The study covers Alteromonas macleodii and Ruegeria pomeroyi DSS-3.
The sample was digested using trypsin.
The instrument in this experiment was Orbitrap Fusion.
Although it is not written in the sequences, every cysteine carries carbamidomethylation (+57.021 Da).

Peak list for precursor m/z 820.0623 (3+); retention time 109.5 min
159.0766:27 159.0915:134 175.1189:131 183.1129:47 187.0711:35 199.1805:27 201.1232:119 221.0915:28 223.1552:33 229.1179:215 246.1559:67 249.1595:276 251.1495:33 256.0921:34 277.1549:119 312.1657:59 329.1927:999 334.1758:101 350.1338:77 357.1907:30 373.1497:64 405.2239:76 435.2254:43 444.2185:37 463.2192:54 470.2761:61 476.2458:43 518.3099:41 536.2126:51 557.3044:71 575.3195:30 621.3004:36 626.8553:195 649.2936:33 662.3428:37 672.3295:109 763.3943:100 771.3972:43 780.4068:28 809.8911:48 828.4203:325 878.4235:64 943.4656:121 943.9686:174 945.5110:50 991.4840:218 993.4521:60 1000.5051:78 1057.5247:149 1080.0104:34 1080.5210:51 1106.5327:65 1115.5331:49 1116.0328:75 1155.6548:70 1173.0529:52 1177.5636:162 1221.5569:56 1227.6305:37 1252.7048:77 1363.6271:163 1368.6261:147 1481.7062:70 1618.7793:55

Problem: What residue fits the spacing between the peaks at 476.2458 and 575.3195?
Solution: They sit 99.0737 apart, and that matches valine (V) (residue mass 99.0684).

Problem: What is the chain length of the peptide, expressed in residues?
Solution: 23 residues in total.

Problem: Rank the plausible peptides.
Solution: IDAGSEPGIHIFDLDDTSVTEAR (high)

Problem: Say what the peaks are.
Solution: y1 (175.12) | a2 (201.12) | b2 (229.12) | y2 (246.16) | y3-H2O (357.19) | int PGIH (405.22) | y4 (476.25) | int PGIHI (518.31) | y5-H2O (557.30) | y5 (575.32) | y6 (662.34) | y7 (763.39) | y14(2+) (809.89) | y8 (878.42) | y17(2+) (943.47) | y17(2+)+i (943.97) | y9 (993.45) | y20(2+) (1080.01) | y20(2+)+i (1080.52) | y10 (1106.53) | y21(2+) (1115.53) | y21(2+)+i (1116.03) | y22(2+) (1173.05) | y11 (1221.56) | y12 (1368.63) | y13 (1481.71) | y14 (1618.78)
Probable second peptide in the scan: LYGEWYGVDLDPGR [z=2] - b2 (277.15) | y3 (329.19) | b3 (334.18) | y4 (444.22) | b4 (463.22) | b5 (649.29) | y6 (672.33) | y7 (771.40) | y8 (828.42) | y9 (991.48) | y10 (1177.56) | y12 (1363.63)